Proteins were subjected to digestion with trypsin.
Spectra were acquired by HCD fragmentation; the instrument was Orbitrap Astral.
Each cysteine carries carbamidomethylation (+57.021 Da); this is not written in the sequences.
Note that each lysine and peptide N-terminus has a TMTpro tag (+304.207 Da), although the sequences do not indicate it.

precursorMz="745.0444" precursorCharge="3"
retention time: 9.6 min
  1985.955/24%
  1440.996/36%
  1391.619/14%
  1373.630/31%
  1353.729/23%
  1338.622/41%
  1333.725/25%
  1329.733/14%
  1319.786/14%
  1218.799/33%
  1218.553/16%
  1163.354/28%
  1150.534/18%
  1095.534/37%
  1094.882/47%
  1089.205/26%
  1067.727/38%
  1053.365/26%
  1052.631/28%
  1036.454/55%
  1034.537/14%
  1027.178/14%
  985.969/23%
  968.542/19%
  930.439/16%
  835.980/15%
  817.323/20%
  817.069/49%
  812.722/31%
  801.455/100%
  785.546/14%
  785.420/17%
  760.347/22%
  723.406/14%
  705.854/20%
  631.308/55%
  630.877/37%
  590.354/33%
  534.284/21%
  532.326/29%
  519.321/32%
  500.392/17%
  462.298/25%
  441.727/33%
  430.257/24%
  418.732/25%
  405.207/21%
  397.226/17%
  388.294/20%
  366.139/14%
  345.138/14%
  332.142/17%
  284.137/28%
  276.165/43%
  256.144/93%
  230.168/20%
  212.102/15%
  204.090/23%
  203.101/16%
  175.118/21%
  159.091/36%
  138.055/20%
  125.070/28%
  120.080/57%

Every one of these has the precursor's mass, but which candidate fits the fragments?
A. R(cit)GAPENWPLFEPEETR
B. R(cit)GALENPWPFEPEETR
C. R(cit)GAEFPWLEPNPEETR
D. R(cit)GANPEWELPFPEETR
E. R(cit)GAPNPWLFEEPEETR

E: R(cit)GAPNPWLFEEPEETR.

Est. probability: 0.90
Fragment assignments:
mz,ion
175.12,y(1)
276.17,y(2)
405.21,y(3)
631.31,y(5)
760.35,y(6)
1036.45,y(8)
462.30,b(1)
519.32,b(2)
590.35,b(3)
801.46,b(5)
534.28,b(7)-NH3²⁺
120.08,imm(F)
159.09,imm(W)